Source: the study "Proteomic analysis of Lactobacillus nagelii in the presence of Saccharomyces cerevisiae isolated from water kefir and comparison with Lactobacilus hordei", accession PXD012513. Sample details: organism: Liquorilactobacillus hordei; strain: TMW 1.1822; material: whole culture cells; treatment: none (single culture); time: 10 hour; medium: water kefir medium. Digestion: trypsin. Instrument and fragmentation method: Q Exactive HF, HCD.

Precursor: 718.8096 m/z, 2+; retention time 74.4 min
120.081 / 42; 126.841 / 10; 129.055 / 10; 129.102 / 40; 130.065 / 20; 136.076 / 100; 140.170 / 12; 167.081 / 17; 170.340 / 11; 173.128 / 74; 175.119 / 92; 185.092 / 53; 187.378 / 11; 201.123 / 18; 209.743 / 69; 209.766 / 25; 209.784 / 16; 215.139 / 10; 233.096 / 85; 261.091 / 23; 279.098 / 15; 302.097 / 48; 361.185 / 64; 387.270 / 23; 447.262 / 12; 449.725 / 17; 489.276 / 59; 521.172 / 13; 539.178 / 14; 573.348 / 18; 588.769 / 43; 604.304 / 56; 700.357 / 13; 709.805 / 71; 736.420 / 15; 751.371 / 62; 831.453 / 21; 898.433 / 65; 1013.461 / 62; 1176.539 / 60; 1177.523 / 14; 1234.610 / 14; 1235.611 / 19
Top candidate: EMYDFFDKGER
Estimated probability: 99%
PTMs: none | Chemical formula: C64H89N15O21S | Calculated monoisotopic mass: 1435.6078 Da | Mass error: -2.2 ppm | Explained intensity: 62% | Bonds covered: 8 of 10 | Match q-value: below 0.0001 | Protein's organism: Liquorilactobacillus hordei | Order not shown by the fragments: E1-M2, G9-E10
Assignments: {"175.119": "y(1)", "361.185": "y(3)", "489.276": "y(4)", "604.304": "y(5)", "751.371": "y(6)", "898.433": "y(7)", "449.725": "y(7)^2", "1013.461": "y(8)", "1176.539": "y(9)", "588.769": "y(9)^2", "261.091": "b(2)", "539.178": "b(4)", "521.172": "b(4)-H2O", "233.096": "a(2)", "709.805": "precursor-H2O^2", "279.098": "YD internal", "120.081": "F immonium", "136.076": "Y immonium"}